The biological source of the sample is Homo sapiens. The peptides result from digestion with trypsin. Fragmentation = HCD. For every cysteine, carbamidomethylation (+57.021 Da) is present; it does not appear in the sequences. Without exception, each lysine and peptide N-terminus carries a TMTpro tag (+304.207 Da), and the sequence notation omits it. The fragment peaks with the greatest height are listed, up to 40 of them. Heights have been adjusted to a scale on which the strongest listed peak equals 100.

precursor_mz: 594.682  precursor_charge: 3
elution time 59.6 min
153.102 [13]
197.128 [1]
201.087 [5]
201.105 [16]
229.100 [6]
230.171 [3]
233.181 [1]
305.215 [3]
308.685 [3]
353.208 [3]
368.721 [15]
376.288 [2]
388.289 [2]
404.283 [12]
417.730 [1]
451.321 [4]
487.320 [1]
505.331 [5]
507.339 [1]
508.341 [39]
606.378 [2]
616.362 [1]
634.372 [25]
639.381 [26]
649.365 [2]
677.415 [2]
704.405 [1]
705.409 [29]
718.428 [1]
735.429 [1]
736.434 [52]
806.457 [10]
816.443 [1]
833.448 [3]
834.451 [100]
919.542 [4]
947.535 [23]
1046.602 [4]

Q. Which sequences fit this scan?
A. VTEAEIVPMGK
Match confidence: almost certain, 99%

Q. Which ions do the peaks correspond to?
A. y1 +K 451.321; y2 +G 508.341; y3 +M 639.381; y4 +P 736.434; y4++ 368.721; b1 +V 404.283; b2 +T 505.331; b3 +E 634.372; b4 +A 705.409; b5 +E 834.451; b6 +I 947.535; b7 +V 1046.602; y4-H2O 718.428; b2-H2O 487.320; b3-H2O 616.362; b5-H2O 816.443; a1 376.288; a3 606.378; a4 677.415; a5 806.457; a6 919.542; VP internal 197.128; EA internal 201.087; PM-CO internal 201.105; PM internal 229.100; whole tag 305.215

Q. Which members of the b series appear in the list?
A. b1, b2, b3, b4, b5, b6 and b7.